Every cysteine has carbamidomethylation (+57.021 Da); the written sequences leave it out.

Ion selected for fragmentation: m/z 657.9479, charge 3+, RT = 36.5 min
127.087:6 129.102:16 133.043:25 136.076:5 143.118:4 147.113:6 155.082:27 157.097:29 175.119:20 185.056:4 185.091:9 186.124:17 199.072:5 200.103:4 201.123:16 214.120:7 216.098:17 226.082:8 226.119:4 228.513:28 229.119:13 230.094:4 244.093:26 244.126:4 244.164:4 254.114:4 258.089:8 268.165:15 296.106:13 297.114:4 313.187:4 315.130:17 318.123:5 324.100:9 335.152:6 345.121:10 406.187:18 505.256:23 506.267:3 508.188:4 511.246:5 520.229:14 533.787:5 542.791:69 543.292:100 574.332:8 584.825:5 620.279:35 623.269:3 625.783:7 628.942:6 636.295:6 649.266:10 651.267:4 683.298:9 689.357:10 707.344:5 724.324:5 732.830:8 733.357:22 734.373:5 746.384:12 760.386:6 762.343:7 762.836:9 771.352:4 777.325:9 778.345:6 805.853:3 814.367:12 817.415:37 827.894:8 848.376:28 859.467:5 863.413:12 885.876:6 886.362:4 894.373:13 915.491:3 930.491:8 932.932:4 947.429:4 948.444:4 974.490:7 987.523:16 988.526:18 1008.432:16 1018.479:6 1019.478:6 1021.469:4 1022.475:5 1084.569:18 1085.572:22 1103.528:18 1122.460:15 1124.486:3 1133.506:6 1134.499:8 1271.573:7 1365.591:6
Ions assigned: {"y1": 175.12, "y2": 335.15, "y3": 406.19, "y4": 505.26, "y5": 620.28, "y6": 733.36, "y7": 848.38, "y8": 1008.43, "y9": 1122.46, "y10(2+)": 625.78, "y11": 1365.59, "y11(2+)": 683.30, "y12(2+)": 732.83, "y13(2+)": 814.37, "y14(2+)": 894.37, "y15(3+)": 628.94, "b2": 185.09, "b3": 345.12, "b4": 508.19, "y2-NH3": 318.12, "y12-NH3(2+)": 724.32, "y13-NH3(2+)": 805.85, "y14-NH3(2+)": 885.88, "a2": 157.10, "imm C(cam)": 133.04, "imm Y": 136.08}
Top candidate: SPCYVDKNCDLDVACR
P(correct): 0.99
Competing matches: n/a
Modified residues: only the fixed ones
Chemical formula: C79H126N24O29S3
Share of listed intensity explained: 29%
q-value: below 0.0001
Species: Homo sapiens
Apparently also in the isolation window: NEAIQAAHDAVAQEGQCR (3+, m/z 656.64): b2 244.09, b3 315.13, y4 520.23, y6 777.33, y8 947.43, b10 1021.47, y10 1133.51

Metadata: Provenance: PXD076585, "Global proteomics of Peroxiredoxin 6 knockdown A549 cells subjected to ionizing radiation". Derived from Homo sapiens. Experimental condition: strain: A549; material: cells. Proteolysis was carried out with trypsin. Precursors were fragmented using HCD; instrument: Orbitrap Exploris 480.